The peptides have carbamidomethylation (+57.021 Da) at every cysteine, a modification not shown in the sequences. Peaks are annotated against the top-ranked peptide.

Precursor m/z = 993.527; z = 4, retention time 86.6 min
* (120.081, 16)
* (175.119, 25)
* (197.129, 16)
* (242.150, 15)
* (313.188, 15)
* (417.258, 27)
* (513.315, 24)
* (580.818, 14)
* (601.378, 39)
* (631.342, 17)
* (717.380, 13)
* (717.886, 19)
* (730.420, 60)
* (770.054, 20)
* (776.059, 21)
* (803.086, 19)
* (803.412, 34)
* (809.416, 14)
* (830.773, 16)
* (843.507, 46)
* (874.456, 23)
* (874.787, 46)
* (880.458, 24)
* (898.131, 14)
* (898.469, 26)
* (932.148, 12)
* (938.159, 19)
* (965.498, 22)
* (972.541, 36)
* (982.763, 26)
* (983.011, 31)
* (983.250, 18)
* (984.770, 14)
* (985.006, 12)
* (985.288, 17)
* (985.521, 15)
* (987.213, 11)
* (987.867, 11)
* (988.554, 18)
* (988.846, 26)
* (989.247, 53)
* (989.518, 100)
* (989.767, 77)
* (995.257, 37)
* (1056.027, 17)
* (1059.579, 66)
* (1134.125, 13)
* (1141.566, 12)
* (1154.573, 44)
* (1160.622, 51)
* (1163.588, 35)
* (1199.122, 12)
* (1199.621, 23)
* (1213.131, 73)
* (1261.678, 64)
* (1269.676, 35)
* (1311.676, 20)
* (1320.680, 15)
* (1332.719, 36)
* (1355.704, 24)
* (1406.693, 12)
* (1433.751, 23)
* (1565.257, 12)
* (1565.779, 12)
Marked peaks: y1+ at 175.12 | y3+ at 417.26 | b4+ at 513.32 | y10++ at 580.82 | y5+ at 601.38 | y11++ at 631.34 | y13++ at 717.38 | y13++ isotope at 717.89 | y6+ at 730.42 | b20+++ at 776.06 | y7+ at 843.51 | b23+++ at 880.46 | y8+ at 972.54 | b16-NH3++ at 983.01 | y9+ at 1059.58 | b20-H2O++ at 1154.57 | y10+ at 1160.62 | b20++ at 1163.59 | b21++ at 1213.13 | y11+ at 1261.68 | b22++ at 1269.68 | b23-NH3++ at 1311.68 | y12+ at 1332.72 | b24++ at 1355.70 | y13+ at 1433.75
Peptide call: KRLDQVEQELNELRETEGGTVLTATTSELEAINKR
Confidence in the match: 90%
Formula: C166H284N50O62; Monoisotopic mass: 3970.0607 Da; Matched intensity: 49%; Bond coverage: 14 of 34; Protein's organism: Homo sapiens; Precursor neutral mass: 3970.079 Da

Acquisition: Organism: Homo sapiens. Recorded for this sample: extract: whole proteome; method: triplex SILAC (light/medium/heavy), basic reversed-phase fractionation, Q Exactive; silac mix: light DMSO, medium lenalidomide 1 uM, heavy lenalidomide 10 uM; fraction: 07. Protease used: trypsin. Ions fragmented via HCD.